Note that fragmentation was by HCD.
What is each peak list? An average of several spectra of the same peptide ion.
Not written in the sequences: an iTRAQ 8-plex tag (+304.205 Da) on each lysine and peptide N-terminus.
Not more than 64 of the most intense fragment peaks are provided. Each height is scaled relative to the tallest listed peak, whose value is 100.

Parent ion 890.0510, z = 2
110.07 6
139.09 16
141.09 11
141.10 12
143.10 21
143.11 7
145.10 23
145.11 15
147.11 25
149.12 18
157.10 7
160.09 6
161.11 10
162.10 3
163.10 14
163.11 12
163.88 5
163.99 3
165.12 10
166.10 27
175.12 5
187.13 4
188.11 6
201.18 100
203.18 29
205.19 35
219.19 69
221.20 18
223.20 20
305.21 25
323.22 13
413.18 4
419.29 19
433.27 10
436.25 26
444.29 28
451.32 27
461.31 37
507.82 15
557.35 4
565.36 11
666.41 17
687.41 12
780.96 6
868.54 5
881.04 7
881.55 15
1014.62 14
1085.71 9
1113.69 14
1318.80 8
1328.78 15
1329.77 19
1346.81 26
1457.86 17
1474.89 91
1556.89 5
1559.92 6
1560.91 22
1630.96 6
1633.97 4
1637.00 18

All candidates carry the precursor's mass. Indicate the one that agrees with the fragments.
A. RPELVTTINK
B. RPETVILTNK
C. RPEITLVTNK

Chosen: C (RPEITLVTNK). Matched b and y ions per candidate: 6 for A, 9 for B and 11 for C.

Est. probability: 99%
Assignments: whole tag 305.21, y1 451.32, b1 461.31, b6++ 507.82, b7++ 557.35, y2 565.36, y3 666.41, b3 687.41, prec-H2O++ 881.04, prec-NH3++ 881.55, b6 1014.62, a7 1085.71, b7 1113.69, y9 1318.80, b9 1328.78, b9 isotope 1329.77